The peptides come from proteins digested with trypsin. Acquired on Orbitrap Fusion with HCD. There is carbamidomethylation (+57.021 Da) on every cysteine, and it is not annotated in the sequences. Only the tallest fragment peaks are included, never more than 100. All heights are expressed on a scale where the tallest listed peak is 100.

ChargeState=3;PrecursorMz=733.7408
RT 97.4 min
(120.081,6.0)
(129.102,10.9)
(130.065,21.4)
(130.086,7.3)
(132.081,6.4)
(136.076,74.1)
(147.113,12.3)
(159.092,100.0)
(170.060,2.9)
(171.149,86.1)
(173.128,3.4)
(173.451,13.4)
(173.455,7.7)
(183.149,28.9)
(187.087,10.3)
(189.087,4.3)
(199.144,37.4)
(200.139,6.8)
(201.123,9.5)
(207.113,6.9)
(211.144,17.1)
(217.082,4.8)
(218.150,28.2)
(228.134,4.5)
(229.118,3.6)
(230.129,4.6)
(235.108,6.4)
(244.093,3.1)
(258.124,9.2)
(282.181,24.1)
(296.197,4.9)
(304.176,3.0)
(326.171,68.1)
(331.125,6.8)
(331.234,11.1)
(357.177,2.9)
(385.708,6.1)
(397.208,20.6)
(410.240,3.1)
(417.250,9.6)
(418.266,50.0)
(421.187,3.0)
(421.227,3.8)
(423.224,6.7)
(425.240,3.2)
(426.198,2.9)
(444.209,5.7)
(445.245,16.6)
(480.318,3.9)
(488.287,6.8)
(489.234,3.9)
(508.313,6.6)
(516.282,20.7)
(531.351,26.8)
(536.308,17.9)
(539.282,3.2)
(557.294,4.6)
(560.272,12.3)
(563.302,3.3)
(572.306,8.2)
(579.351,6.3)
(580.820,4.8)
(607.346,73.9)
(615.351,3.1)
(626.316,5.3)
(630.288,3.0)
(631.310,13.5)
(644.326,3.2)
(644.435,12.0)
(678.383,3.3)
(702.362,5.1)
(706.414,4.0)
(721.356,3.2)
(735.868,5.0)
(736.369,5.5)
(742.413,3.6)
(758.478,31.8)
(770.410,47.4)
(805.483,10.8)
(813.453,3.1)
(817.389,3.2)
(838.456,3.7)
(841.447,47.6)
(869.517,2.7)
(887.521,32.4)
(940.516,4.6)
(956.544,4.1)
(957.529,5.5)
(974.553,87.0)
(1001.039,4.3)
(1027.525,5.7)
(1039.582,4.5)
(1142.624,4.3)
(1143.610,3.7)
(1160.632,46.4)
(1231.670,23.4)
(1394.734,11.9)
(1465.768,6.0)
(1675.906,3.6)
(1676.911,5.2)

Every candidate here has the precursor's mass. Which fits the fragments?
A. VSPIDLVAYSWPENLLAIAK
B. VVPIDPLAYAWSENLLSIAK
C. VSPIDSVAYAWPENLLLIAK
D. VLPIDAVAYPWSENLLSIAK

VVPIDPLAYAWSENLLSIAK, listed as B.

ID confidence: near certain, 99%
Peak labels: 147.11: y1+ | 218.15: y2+ | 331.23: y3+ | 418.27: y4+ | 531.35: y5+ | 644.44: y6+ | 758.48: y7+ | 887.52: y8+ | 974.55: y9+ | 1160.63: y10+ | 580.82: y10++ | 1231.67: y11+ | 1394.73: y12+ | 1465.77: y13+ | 1675.91: y15+ | 838.46: y15++ | 1001.04: y18++ | 199.14: b2+ | 296.20: b3+ | 805.48: b8+ | 1039.58: b10+ | 129.10: y1-H2O+ | 130.09: y1-NH3+ | 200.14: y2-H2O+ | 201.12: y2-NH3+ | 869.52: y8-H2O+ | 956.54: y9-H2O+ | 957.53: y9-NH3+ | 1142.62: y10-H2O+ | 1143.61: y10-NH3+ | 572.31: y10-NH3++ | 171.15: a2+ | 183.15: int PI-CO | 189.09: int SE-CO | 207.11: int AY-CO | 211.14: int PI | 217.08: int SE | 228.13: int NL | 229.12: int ID | 230.13: int AW-CO | 235.11: int AY | 244.09: int EN | 258.12: int AW | 282.18: int PLA | 326.17: int PID | 331.13: int SEN | 357.18: int ENL | 397.21: int DPLA | 421.19: int YAW | 423.22: int PIDP | 425.24: int VPID | 444.21: int SENL | 445.25: int PLAY | 516.28: int PLAYA | 536.31: int PIDPL | 607.35: int PIDPLA | 702.36: int PLAYAW | 136.08: imm(Y) | 159.09: imm(W) | 1676.91: y15+ isotope